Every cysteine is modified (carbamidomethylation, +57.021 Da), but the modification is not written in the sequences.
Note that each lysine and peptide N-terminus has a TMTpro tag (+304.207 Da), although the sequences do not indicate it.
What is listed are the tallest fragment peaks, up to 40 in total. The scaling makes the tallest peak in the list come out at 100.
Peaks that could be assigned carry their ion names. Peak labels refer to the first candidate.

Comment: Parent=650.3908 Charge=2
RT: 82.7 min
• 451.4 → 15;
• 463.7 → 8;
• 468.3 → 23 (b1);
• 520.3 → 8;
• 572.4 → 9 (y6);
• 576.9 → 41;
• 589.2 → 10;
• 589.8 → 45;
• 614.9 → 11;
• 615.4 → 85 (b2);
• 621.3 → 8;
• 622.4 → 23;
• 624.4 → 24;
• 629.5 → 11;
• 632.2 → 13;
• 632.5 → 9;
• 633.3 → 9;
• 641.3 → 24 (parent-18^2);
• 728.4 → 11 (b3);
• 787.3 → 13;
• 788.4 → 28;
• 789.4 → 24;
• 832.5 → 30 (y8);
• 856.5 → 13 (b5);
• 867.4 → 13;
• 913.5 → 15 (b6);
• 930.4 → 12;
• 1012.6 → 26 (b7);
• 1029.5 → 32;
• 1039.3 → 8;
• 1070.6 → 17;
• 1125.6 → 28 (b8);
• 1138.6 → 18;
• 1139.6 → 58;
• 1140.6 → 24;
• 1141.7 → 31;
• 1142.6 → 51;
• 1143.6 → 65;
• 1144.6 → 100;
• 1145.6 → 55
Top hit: YFLGAGVLR - 99%
Modifications: only the fixed ones
Formula: C56[13C]7H99N13[15N]2O14
Theoretical neutral mass: 1298.7671 Da
Cleavages seen: 7 of 8
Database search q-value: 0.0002
Order not shown by the fragments: G4-A5

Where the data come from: The origin of the sample is Streptomyces formicae. Recorded for this sample: material: whole-cell biomass; medium: SFM agar; time: 5 days growth. Peptides were generated by digestion with trypsin. Instrument: Orbitrap Eclipse; fragmentation: CID. The fragment scans are low resolution (about ±0.5 m/z).